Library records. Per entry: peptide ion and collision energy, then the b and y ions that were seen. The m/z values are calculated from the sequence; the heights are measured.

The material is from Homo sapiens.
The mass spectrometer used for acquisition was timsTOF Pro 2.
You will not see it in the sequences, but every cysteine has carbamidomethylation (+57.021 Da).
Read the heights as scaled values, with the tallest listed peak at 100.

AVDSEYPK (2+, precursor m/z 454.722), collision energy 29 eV
m/z 244.166 intensidad 89 <y2>
m/z 407.229 intensidad 100 <y3>
m/z 623.304 intensidad 85 <y5>
m/z 738.330 intensidad 80 <y6>
m/z 837.399 intensidad 15 <y7>

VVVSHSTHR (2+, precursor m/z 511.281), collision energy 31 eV
m/z 413.226 intensidad 32 <y3>
m/z 500.258 intensidad 99 <y4>
m/z 637.316 intensidad 100 <y5>
m/z 724.349 intensidad 100 <y6>
m/z 823.417 intensidad 76 <y7>
m/z 922.485 intensidad 46 <y8>

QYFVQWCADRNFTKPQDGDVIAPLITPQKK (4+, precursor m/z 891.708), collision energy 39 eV
m/z 275.208 intensidad 24 <y2>
m/z 292.129 intensidad 47 <b2>
m/z 414.271 intensidad 20 <y7^2>
m/z 439.198 intensidad 26 <b3>
m/z 462.797 intensidad 68 <y8^2>
m/z 498.316 intensidad 71 <y9^2>
m/z 500.319 intensidad 40 <y4>
m/z 538.266 intensidad 44 <b4>
m/z 601.367 intensidad 11 <y5>
m/z 666.325 intensidad 44 <b5>
m/z 714.451 intensidad 48 <y6>
m/z 808.359 intensidad 34 <b12^2>
m/z 827.535 intensidad 11 <y7>
m/z 852.404 intensidad 11 <b6>
m/z 858.883 intensidad 41 <b13^2>
m/z 860.486 intensidad 53 <y16^2>
m/z 924.588 intensidad 56 <y8>
m/z 971.457 intensidad 39 <b15^2>
m/z 995.625 intensidad 25 <y9>
m/z 1035.486 intensidad 58 <b16^2>
m/z 1083.472 intensidad 10 <b8>
m/z 1108.709 intensidad 24 <y10>
m/z 1198.499 intensidad 41 <b9>
m/z 1228.558 intensidad 21 <b20^2>
m/z 1285.100 intensidad 34 <b21^2>
m/z 1320.619 intensidad 100 <b22^2>
m/z 1379.826 intensidad 52 <y13>
m/z 1425.687 intensidad 65 <b24^2>

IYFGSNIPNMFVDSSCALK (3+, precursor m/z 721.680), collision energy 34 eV
m/z 491.265 intensidad 100 <y4>
m/z 578.297 intensidad 44 <y5>
m/z 665.329 intensidad 57 <y6>
m/z 682.320 intensidad 71 <b6>
m/z 780.356 intensidad 28 <y7>
m/z 795.404 intensidad 40 <b7>
m/z 879.424 intensidad 20 <y8>
m/z 1006.499 intensidad 68 <b9>
m/z 1026.492 intensidad 60 <y9>
m/z 1157.533 intensidad 60 <y10>
m/z 1368.629 intensidad 15 <y12>

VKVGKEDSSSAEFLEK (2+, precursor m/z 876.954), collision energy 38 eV
m/z 276.155 intensidad 41 <y2>
m/z 389.239 intensidad 70 <y3>
m/z 512.355 intensidad 100 <b5>
m/z 536.308 intensidad 60 <y4>
m/z 641.398 intensidad 57 <b6>
m/z 756.425 intensidad 11 <b7>
m/z 843.457 intensidad 51 <b8>
m/z 997.484 intensidad 31 <y9>
m/z 1017.521 intensidad 53 <b10>
m/z 1112.511 intensidad 11 <y10>
m/z 1241.553 intensidad 11 <y11>
m/z 1364.669 intensidad 55 <b13>
m/z 1426.670 intensidad 14 <y13>
m/z 1477.753 intensidad 11 <b14>